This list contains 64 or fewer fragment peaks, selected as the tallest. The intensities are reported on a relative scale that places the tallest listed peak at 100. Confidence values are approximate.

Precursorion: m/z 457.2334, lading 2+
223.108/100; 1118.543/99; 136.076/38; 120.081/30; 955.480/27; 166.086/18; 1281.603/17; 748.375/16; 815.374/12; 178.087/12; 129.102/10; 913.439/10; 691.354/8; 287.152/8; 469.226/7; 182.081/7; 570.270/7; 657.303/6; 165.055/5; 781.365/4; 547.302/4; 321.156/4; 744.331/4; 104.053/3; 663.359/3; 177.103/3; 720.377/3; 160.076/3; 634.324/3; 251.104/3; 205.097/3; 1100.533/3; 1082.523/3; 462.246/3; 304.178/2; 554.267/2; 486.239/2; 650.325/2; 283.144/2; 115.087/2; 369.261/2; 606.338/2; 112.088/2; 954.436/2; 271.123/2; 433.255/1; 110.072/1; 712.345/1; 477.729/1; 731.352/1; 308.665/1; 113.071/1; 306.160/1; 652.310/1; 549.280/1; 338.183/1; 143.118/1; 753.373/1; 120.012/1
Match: RYLNSGGF
Conf.: very strong
Modified residues: none
Calculated monoisotopic mass: 912.4454 Da
Precursor error: +7.5 ppm
Bond coverage: 4 of 7
Protein match: Procollagen-lysine,2-oxoglutarate 5-dioxygenase 2 (PLOD2, O00469)
Species: Homo sapiens
Explained peaks:
223.108/100 <y2>; 1118.543/99 <?>; 136.076/38 <imm. Y>; 120.081/30 <imm. F>; 955.480/27 <?>; 166.086/18 <y1>; 1281.603/17 <?>; 748.375/16 <b7>; 815.374/12 <?>; 178.087/12 <?>; 129.102/10 <?>; 913.439/10 <?>; 691.354/8 <b6>; 287.152/8 <?>; 469.226/7 <?>; 182.081/7 <?>; 570.270/7 <?>; 657.303/6 <?>; 165.055/5 <?>; 781.365/4 <?>; 547.302/4 <b4>; 321.156/4 <?>; 744.331/4 <?>; 104.053/3 <?>; 663.359/3 <a6>; 177.103/3 <?>; 720.377/3 <a7>; 160.076/3 <?>; 634.324/3 <?>; 251.104/3 <?>; 205.097/3 <y2-H2O>; 1100.533/3 <?>; 1082.523/3 <?>; 462.246/3 <?>; 304.178/2 <?>; 554.267/2 <?>; 486.239/2 <?>; 650.325/2 <?>; 283.144/2 <?>; 115.087/2 <?>; 369.261/2 <?>; 606.338/2 <?>; 112.088/2 <imm. R-NH3>; 954.436/2 <?>; 271.123/2 <?>; 433.255/1 <b3>; 110.072/1 <?>; 712.345/1 <?>; 477.729/1 <?>; 731.352/1 <b7-NH3>; 308.665/1 <b5-H2O 2+>; 113.071/1 <?>; 306.160/1 <?>; 652.310/1 <?>; 549.280/1 <?>; 338.183/1 <?>; 143.118/1 <?>; 753.373/1 <?>; 120.012/1 <?>
Likely also present: SYFRASSTMRY (3+, m/z 456.89): 182.081 (y1), 251.104 (b2), 338.183 (y2), 469.226 (y3), 570.270 (y4), 657.303 (y5), 712.345 (b6), 744.331 (y6), 815.374 (y7), 1118.543 (y9), 1281.603 (y10)

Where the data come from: The sample comes from Homo sapiens. Sample details: extract: MHC class I immunoprecipitated peptides. Keep in mind that nobody digested this sample with a protease before measuring it. Measured on orbitrap.